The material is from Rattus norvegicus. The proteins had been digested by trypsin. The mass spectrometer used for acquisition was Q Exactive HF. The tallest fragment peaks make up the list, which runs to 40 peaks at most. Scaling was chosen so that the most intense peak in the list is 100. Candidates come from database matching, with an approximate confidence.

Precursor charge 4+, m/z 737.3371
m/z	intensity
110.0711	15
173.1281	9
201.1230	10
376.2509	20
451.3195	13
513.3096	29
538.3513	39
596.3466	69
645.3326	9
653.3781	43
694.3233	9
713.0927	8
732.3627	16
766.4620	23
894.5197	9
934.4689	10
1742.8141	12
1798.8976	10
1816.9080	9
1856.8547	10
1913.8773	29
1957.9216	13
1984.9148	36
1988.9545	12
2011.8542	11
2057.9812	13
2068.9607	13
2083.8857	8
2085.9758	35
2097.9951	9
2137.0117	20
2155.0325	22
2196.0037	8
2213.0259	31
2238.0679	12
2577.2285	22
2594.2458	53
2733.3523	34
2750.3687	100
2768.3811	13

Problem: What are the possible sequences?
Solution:
#1 [TMTpro]-AHT[Phospho]PS[Phospho]GDEQEREHNGALDSK[TMTpro]	99%

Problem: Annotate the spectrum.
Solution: 451.3195: y1 +K[TMTpro], 538.3513: y2 +S, 653.3781: y3 +D, 766.4620: y4 +L, 894.5197: y6 +GA, 1816.9080: y13, 1988.9545: y15 +GD, 376.2509: b1 +[TMTpro]-A, 513.3096: b2 +H, 694.3233: b3 +T[Phospho], 1798.8976: y13-H2O, 2057.9812: y16-H3PO4, 2155.0325: y17-H3PO4, 596.3466: b3-H3PO4, 2011.8542: b15-H3PO4, 110.0711: imm H

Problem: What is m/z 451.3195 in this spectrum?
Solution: The peak at m/z 451.3195 comes from y1, that is, the last residue (K), charge 1+.